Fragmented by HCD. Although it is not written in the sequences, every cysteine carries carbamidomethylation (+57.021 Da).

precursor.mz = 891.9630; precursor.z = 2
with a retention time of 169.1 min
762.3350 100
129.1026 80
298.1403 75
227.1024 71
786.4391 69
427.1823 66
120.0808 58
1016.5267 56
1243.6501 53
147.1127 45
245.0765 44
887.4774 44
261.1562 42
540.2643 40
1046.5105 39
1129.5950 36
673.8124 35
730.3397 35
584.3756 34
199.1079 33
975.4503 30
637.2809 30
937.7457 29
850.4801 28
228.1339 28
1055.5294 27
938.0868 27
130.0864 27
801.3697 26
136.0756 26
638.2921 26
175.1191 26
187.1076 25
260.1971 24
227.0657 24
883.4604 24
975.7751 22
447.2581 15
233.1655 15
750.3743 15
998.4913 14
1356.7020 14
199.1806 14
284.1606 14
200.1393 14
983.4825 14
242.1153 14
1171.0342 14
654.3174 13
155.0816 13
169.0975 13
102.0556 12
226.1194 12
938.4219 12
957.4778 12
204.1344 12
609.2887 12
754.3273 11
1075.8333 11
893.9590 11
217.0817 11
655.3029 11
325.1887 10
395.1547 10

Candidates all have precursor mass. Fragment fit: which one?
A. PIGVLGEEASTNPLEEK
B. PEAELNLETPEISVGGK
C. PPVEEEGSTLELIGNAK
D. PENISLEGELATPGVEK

Answer: B, PEAELNLETPEISVGGK. Looking at matched b and y ions, we get 1 for A, 13 for B, 1 for C and 3 for D.

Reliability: 0.99
Ions assigned:
129.1026 y(1)-H2O
298.1403 b(3)
227.1024 b(2)
786.4391 y(8)
427.1823 b(4)
1016.5267 y(10)
1243.6501 y(12)
147.1127 y(1)
887.4774 y(9)
261.1562 y(3)
540.2643 b(5)
199.1079 a(2)
637.2809 b(6)-NH3
228.1339 LN internal
130.0864 y(1)-NH3
187.1076 y(2)-NH3
447.2581 y(5)
750.3743 b(7)-NH3
200.1393 LN-CO internal
654.3174 b(6)
102.0556 imm(E)
204.1344 y(2)